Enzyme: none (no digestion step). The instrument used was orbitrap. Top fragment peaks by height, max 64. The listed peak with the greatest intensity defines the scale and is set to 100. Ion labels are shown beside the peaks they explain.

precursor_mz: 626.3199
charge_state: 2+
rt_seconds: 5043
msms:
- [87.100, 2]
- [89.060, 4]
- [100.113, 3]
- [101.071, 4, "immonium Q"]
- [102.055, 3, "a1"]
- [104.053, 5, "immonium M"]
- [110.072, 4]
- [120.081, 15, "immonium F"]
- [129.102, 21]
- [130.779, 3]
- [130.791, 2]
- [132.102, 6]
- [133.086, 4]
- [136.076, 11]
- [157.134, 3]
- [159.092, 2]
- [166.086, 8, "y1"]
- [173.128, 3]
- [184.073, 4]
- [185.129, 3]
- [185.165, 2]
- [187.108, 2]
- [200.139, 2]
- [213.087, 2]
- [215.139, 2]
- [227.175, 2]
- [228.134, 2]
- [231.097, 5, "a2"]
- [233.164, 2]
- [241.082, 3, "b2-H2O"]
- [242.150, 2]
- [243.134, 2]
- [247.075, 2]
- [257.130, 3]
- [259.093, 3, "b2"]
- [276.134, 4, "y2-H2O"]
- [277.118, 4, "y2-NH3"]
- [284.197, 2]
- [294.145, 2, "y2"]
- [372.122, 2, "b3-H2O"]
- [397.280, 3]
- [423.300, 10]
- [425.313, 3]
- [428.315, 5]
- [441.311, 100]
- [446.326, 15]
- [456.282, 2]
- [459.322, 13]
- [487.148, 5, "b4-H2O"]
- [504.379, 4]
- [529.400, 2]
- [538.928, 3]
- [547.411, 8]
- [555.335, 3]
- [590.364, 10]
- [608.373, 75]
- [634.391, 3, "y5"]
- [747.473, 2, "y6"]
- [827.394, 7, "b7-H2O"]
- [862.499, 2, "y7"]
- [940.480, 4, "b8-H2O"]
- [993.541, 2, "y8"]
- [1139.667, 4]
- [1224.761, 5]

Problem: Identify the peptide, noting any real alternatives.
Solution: EEMDLKVLQF (prob. 99%)

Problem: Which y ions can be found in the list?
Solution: y1, y2, y5, y6, y7 and y8.